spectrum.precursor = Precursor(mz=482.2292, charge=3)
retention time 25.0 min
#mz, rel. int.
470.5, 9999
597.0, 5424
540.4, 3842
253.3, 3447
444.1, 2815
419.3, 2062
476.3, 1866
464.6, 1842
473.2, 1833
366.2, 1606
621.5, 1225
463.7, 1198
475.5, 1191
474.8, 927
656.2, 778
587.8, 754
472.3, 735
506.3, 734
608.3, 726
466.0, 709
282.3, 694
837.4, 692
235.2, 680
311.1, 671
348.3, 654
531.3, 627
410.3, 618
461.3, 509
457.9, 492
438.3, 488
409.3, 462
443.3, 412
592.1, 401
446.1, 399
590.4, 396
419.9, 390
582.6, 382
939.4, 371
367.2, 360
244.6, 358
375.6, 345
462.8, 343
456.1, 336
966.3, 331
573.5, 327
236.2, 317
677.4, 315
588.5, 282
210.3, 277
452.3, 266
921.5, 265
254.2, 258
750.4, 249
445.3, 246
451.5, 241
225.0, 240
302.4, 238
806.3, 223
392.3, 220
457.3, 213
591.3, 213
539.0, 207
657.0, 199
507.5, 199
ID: DHLLESEDSHTR[+6.0201] (near certain)
Molecular formula: C52[13C]6H91N19O24 | Theoretical neutral mass: 1443.6686 Da | Cleavages seen: 9 of 11 | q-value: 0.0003 | Organism: Mus musculus | Measured neutral mass: 1443.666 Da
Identified fragments:
  253.3 b2
  282.3 y2
  366.2 b3
  367.2 b3 isotope
  419.3 y3
  444.1 y11+++
  470.5 b8++
  474.8 y8-H2O++
  475.5 y8-NH3++
  476.3 precursor-H2O+++
  506.3 y4
  540.4 y9++
  597.0 y10++
  608.3 b5
  621.5 y5
  677.4 b6-H2O
  750.4 y6
  837.4 y7
  939.4 b8

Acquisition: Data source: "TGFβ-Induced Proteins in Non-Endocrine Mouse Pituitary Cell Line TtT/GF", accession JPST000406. Material from Mus musculus was analysed. TtT/GF cells SILAC-labelled (light Arg/Lys vs 13C6 Arg/Lys); vehicle (light) mixed with TGFβ or SB431542 (heavy) samples; proteins fractionated into about 24 fractions; LC-MS/MS on LTQ Orbitrap. The sample: strain: TtT/GF; material: cultured cells; silac mix: vehicle (light) and SB431542 TGFβ receptor I inhibitor (heavy); fraction: fraction 4. Protease for the digest: trypsin. The measurements were made on LTQ Orbitrap. The fragment scans are low resolution (about ±0.5 m/z).